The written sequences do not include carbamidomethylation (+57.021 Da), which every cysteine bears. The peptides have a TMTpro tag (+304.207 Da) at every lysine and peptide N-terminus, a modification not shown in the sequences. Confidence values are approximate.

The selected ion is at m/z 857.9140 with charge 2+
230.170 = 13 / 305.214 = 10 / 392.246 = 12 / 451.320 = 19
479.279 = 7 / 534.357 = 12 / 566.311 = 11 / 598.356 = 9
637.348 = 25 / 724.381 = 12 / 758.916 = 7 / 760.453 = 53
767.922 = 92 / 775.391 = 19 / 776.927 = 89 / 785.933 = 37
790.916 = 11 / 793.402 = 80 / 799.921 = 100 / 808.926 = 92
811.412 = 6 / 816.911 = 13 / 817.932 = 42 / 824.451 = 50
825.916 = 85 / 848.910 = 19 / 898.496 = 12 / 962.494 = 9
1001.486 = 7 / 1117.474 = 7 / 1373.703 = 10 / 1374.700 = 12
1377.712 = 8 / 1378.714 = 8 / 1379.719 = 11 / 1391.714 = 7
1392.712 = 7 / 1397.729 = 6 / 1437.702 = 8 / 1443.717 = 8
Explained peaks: 451.320 y1; 598.356 y2; 824.451 y4; 392.246 b1; 479.279 b2; 566.311 b3; 637.348 b4; 724.381 b5; 1117.474 b8; 534.357 y2-CH4SO; 760.453 y4-CH4SO; 793.402 b6-H3PO4; 808.926 precursor-H3PO4^2; 825.916 precursor-CH4SO^2; 848.910 precursor-H2O^2; 305.214 tag ion
Match: SSSASS[+79.9663]PEM[+15.9949]K
ID confidence: 0.95
Modified residues: phosphorylation on S6 and oxidation on M9
Monoisotopic mass: 1713.8142 Da
Error: -0.4 ppm
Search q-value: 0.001
Protein: Serine/arginine repetitive matrix protein 2 (SRRM2, Q9UQ35)
Position in protein: 1419-1428
Taxon: Homo sapiens

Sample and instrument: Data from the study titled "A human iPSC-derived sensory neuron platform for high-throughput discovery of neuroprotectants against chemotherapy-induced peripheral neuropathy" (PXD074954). Sample species: Homo sapiens. The sample: run type: fraction series; extract: Fe-NTA phosphopeptide enrichment; fraction: 4. Proteins were proteolysed with trypsin. Fragmentation was carried out by HCD, with Orbitrap Ascend as the instrument.